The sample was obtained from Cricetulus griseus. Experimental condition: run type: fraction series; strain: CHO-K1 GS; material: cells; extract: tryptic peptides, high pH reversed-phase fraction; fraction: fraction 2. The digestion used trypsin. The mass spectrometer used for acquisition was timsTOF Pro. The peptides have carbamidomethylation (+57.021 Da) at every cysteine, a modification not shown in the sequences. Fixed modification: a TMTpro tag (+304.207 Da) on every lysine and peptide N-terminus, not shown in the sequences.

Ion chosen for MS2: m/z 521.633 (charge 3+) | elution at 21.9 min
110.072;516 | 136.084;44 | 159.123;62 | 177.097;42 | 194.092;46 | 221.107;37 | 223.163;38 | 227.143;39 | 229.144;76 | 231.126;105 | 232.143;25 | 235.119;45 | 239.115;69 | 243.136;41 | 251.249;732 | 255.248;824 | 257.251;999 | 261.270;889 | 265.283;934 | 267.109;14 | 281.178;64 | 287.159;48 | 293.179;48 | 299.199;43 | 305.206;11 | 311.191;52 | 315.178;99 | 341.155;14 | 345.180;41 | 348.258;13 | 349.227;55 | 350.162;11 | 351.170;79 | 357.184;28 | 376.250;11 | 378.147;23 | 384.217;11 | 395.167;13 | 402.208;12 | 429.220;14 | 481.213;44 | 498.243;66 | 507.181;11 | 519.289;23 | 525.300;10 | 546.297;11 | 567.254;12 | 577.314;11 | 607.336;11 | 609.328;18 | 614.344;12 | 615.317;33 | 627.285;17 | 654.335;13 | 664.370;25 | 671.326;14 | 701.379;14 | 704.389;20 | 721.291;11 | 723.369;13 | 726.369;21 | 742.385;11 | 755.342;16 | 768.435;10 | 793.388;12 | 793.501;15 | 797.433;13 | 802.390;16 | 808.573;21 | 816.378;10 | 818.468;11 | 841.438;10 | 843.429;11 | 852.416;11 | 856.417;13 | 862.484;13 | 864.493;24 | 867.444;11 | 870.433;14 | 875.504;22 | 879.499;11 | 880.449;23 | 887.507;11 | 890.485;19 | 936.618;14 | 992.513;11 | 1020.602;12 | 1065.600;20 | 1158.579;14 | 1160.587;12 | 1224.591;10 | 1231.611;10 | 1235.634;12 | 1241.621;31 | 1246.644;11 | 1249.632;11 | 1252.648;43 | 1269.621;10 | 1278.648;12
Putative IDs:
1. AKQEHEGR: 0.90
Mods: only the fixed ones | Molecular formula: C54[13C]14H113N17[15N]4O20 | Theoretical neutral mass: 1561.8822 Da | Bond coverage: 5 of 7 | Taxon: Cricetulus griseus | Observed mass: 1561.877 Da
Annotated peaks:
* 110.072 = imm. H
* 232.143 = y2
* 348.258 = a1
* 376.250 = b1
* 481.213 = y4-NH3
* 498.243 = y4
* 627.285 = y5
* 755.342 = y6
* 936.618 = b3